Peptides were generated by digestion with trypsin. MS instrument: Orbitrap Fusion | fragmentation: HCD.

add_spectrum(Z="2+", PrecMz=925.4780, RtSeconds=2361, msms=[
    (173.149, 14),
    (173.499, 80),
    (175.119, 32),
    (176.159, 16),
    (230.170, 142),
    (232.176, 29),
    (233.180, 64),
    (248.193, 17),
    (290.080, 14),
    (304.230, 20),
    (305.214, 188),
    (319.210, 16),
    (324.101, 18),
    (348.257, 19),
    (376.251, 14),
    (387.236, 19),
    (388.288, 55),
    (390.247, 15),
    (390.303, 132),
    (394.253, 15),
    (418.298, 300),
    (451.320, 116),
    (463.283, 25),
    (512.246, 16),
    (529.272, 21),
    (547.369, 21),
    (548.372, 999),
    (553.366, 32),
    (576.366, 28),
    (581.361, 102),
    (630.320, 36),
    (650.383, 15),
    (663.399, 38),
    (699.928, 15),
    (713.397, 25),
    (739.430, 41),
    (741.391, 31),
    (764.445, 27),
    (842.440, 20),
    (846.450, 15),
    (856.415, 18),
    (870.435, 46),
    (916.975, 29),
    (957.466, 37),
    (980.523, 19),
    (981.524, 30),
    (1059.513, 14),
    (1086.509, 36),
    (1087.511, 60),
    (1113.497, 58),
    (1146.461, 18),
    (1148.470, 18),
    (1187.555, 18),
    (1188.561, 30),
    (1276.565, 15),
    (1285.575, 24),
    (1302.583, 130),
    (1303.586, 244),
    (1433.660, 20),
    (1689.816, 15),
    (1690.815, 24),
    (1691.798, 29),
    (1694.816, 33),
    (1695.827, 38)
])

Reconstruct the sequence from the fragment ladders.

With a charge of 2+, the precursor at m/z 925.4780 amounts to 1848.941 Da as a neutral molecule.

Reading from the C-terminal end, the y series starts at water plus a proton (19.018):
y1 451.320: +432.302 = K(+304.21)
y2 548.372: +97.052 = P
y3 663.399: +115.027 = D
y4 764.445: +101.046 = T
y6 980.523: +216.078 = tentatively D + T, or E + S, order unknown
Remainder from the last y ion to MH+: 869.43 = a stretch that the mass alone does not identify

b ions: N-terminus first, starting mass one proton (1.007):
b1 418.298: +417.291 = L/I with the terminal +304.21
b2 581.361: +163.063 = Y
b3 741.391: +160.030 = C(+57.02)
b4 870.435: +129.044 = E
b5 957.466: +87.031 = S
b6 1086.509: +129.043 = E
b7 1187.555: +101.046 = T
b8 1302.583: +115.028 = D
What remains between the final b ion and the whole peptide (MH+, less water)? 529.36 = tentatively K(+304.21) + P, order unknown

Match: (+304.21)-LYC(+57.02)ESETDPK(+304.21), calculated mass 1848.942 Da. The mass differences alone cannot distinguish L from I.

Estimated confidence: 99%
Matched peaks:
* 290.080 = int C(+57.02)E
* 305.214 = intact tag
* 324.101 = int YC(+57.02)
* 390.303 = a(1)
* 418.298 = b(1)
* 451.320 = y(1)
* 548.372 = y(2)
* 553.366 = a(2)
* 581.361 = b(2)
* 663.399 = y(3)
* 713.397 = a(3)
* 741.391 = b(3)
* 764.445 = y(4)
* 842.440 = a(4)
* 870.435 = b(4)
* 957.466 = b(5)
* 980.523 = y(6)
* 1086.509 = b(6)
* 1187.555 = b(7)
* 1302.583 = b(8)